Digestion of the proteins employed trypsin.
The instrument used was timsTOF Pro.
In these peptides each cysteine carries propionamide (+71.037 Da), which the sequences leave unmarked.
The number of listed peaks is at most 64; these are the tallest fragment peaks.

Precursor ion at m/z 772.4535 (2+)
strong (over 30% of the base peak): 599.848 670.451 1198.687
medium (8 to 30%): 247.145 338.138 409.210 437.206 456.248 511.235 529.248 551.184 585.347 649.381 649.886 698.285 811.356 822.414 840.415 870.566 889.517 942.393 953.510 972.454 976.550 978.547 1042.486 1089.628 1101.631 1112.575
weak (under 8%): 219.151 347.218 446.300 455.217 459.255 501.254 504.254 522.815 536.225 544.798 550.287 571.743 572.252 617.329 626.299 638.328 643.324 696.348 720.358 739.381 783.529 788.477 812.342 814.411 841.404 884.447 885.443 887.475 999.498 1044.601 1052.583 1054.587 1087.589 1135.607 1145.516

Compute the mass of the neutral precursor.
Neutral mass = 2 × (m/z − 1.00728) = 1542.892 Da.

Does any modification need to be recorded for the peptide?
No, there is none to report.

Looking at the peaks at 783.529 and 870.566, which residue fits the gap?
With a residue mass of 87.032, serine (S) matches the gap of 87.037.

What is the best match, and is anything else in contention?
VFVPGCSIPLTIVK
Estimated confidence: 0.99

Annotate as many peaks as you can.
219.151	a2
247.145	b2
522.815	y9^2
529.248	int. PGCSI
599.848	y11^2
626.299	int. PGCSIP
649.381	y12^2
649.886	y12^2 iso1
670.451	y6
783.529	y7
870.566	y8
1044.601	y9
1101.631	y10
1198.687	y11

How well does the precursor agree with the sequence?
Error +5.2 ppm vs. calculated m/z 772.4495.